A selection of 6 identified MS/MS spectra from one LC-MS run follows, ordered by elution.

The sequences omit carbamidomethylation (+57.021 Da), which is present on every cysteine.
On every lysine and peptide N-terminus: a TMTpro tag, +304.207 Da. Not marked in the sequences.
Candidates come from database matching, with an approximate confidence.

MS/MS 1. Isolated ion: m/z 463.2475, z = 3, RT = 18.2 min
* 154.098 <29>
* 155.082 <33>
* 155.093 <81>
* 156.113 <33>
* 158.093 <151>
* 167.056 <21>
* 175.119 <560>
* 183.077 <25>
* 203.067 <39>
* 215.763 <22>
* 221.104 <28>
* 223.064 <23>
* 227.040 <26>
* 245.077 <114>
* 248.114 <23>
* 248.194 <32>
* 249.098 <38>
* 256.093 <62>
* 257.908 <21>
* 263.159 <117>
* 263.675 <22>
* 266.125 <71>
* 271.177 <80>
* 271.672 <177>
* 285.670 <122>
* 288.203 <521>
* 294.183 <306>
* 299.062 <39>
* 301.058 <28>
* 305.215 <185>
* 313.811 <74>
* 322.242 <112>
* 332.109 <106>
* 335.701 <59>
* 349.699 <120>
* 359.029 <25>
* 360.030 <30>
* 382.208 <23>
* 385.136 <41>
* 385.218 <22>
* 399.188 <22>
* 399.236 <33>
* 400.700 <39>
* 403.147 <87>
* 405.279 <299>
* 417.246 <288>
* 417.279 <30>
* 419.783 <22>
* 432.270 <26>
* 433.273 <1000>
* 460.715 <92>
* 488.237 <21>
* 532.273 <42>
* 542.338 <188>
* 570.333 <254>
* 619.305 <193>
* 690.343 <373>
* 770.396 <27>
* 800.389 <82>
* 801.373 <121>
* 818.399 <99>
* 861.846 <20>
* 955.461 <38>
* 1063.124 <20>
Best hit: QHQASDEIR (confidence 99%)
Labelled peaks: 158.093 [y1-17] | 175.119 [y1] | 203.067 [internal SD] | 245.077 [internal DE] | 266.125 [internal HQ] | 271.177 [y2-17] | 285.670 [b2^2] | 288.203 [y2] | 305.215 [tag ion] | 332.109 [internal SDE] | 349.699 [b3^2] | 385.218 [b4^2] | 399.236 [y3-18] | 400.700 [y7-18^2] | 403.147 [internal ASDE] | 405.279 [a1] | 417.246 [y3] | 433.273 [b1] | 532.273 [y4] | 542.338 [a2] | 570.333 [b2] | 619.305 [y5] | 690.343 [y6] | 800.389 [y7-18] | 801.373 [y7-17] | 818.399 [y7] | 955.461 [y8]

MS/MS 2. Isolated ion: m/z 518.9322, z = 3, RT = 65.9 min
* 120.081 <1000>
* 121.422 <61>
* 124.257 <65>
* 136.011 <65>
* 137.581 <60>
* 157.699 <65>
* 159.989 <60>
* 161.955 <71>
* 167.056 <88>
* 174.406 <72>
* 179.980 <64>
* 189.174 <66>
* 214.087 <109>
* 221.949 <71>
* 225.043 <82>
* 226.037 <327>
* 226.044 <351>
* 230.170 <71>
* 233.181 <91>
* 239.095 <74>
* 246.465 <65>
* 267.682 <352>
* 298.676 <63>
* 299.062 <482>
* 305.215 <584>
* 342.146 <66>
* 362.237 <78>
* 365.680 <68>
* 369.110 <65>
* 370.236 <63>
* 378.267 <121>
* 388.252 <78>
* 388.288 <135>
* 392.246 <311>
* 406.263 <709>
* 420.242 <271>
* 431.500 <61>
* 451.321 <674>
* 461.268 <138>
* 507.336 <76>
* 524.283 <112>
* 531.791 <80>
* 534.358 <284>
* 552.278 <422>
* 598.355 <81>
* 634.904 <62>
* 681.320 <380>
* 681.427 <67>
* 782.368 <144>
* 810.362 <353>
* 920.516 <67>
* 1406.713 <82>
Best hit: SCEEFM[Oxidation]K (confidence 99%)
Labelled peaks: 120.081 [imm F] | 305.215 [tag ion] | 392.246 [b1] | 451.321 [y1] | 524.283 [a2] | 534.358 [y2-64] | 552.278 [b2] | 598.355 [y2] | 681.320 [b3] | 681.427 [y3-64] | 782.368 [a4] | 810.362 [b4]

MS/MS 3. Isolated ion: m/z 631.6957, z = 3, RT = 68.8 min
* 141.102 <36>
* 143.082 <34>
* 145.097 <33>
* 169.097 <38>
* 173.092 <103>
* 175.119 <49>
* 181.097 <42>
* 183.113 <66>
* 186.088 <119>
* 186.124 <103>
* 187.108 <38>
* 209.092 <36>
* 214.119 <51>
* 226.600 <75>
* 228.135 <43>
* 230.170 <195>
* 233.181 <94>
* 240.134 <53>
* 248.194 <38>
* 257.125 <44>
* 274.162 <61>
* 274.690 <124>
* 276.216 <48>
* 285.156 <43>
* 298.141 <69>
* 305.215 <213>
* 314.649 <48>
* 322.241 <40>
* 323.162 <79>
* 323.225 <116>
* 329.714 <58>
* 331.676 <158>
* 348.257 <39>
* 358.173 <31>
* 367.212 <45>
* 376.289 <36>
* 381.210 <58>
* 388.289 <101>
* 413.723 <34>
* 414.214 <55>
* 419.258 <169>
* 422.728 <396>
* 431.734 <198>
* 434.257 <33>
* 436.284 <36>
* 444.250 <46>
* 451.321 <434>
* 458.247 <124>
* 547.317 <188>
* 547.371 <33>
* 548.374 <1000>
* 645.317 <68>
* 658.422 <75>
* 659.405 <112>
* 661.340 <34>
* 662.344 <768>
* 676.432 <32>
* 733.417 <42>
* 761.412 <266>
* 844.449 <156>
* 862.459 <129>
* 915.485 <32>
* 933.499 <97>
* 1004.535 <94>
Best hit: NQDVTAANVQPK (confidence 99%)
Labelled peaks: 143.082 [internal AA] | 145.097 [internal TA-28] | 173.092 [internal TA] | 186.088 [internal AN] | 186.124 [internal NV-28] | 214.119 [internal NV] | 228.135 [internal VQ] | 257.125 [internal AAN] | 274.690 [y2^2] | 285.156 [internal ANV] | 305.215 [tag ion] | 358.173 [internal TAAN] | 419.258 [b1] | 451.321 [y1] | 547.317 [b2] | 548.374 [y2] | 645.317 [b3-17] | 658.422 [y3-18] | 659.405 [y3-17] | 662.344 [b3] | 676.432 [y3] | 733.417 [a4] | 761.412 [b4] | 844.449 [b5-18] | 862.459 [b5] | 915.485 [b6-18] | 933.499 [b6] | 1004.535 [b7]

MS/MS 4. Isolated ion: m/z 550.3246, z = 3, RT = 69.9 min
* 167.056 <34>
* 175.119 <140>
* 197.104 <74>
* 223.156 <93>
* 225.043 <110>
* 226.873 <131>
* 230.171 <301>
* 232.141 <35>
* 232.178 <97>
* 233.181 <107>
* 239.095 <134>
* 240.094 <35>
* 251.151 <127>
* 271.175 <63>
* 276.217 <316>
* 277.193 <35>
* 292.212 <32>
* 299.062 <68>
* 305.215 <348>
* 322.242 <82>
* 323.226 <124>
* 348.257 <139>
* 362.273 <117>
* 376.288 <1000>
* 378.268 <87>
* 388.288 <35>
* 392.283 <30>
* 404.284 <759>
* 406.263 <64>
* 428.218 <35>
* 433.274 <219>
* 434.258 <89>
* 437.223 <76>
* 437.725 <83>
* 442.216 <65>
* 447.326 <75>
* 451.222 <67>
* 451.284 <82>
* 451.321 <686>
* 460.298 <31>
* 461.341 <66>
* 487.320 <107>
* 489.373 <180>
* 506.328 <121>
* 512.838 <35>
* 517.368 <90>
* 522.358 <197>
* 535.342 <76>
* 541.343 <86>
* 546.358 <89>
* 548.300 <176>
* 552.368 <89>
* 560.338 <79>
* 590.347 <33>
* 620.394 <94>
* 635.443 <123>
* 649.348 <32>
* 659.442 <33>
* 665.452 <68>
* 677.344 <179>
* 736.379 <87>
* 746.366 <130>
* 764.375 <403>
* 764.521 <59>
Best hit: QDESHLLAK (confidence 99%)
Labelled peaks: 305.215 [tag ion] | 433.274 [b1] | 442.216 [b5-18^2] | 451.222 [b5^2] | 451.321 [y1] | 522.358 [y2] | 548.300 [b2] | 635.443 [y3] | 649.348 [a3] | 677.344 [b3] | 736.379 [a4] | 746.366 [b4-18] | 764.375 [b4]

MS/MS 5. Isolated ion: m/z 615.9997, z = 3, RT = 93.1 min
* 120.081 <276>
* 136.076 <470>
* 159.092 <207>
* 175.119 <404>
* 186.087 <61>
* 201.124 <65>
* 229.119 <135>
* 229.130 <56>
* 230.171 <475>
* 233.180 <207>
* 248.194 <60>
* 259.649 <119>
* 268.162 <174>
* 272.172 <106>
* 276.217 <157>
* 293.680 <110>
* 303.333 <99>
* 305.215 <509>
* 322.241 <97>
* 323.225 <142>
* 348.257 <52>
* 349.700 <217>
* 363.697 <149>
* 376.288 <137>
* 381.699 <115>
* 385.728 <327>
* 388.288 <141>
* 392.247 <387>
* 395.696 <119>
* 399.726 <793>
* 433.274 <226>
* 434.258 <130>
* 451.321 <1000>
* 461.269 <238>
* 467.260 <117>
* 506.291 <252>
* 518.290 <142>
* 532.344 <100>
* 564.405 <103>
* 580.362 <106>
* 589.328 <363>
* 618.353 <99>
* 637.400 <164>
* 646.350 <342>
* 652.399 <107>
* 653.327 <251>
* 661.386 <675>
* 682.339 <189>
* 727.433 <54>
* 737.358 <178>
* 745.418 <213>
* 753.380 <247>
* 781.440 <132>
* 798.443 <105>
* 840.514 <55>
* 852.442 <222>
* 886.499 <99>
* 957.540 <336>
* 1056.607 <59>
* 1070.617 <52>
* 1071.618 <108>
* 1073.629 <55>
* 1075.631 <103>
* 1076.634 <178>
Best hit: GSGM[Oxidation]HVAEELVAVAR (confidence 90%)
Labelled peaks: 175.119 [y1] | 229.130 [y2-17] | 305.215 [tag ion] | 395.696 [b5^2] | 506.291 [b3] | 589.328 [b4-64] | 653.327 [b4] | 886.499 [y8] | 957.540 [y9] | 1056.607 [y10]

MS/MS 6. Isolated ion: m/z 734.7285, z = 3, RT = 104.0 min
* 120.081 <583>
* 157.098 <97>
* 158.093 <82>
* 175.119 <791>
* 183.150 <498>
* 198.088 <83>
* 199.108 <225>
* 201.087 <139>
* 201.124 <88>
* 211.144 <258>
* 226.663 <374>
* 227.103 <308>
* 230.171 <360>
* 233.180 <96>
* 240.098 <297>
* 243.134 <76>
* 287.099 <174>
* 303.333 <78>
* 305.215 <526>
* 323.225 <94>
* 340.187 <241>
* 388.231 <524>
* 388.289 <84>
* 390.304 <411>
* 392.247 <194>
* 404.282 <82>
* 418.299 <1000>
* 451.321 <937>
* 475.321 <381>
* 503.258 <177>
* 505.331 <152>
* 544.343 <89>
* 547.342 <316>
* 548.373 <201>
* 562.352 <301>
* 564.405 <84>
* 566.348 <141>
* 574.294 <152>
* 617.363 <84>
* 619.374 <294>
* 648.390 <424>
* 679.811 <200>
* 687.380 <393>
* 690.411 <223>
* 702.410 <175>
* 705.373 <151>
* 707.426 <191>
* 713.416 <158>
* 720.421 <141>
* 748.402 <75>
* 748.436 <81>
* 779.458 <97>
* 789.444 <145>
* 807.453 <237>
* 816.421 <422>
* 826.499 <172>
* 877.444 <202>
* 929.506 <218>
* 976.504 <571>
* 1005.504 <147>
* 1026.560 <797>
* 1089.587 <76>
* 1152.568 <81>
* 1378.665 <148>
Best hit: LGSQGGGDLSPLELADVNR (confidence 99%)
Labelled peaks: 158.093 [y1-17] | 175.119 [y1] | 287.099 [internal GGGD] | 305.215 [tag ion] | 340.187 [internal PLE] | 388.231 [y3] | 390.304 [a1] | 418.299 [b1] | 475.321 [b2] | 503.258 [y4] | 544.343 [b3-18] | 562.352 [b3] | 574.294 [y5] | 687.380 [y6] | 690.411 [b4] | 816.421 [y7] | 929.506 [y8] | 976.504 [b8] | 1026.560 [y9] | 1089.587 [b9]

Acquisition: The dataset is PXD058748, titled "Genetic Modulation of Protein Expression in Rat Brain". In terms of species, the sample is from Rattus norvegicus. Conditions of this sample: material: whole brain. The protease used was trypsin. MS/MS on Orbitrap Fusion, fragmentation by HCD.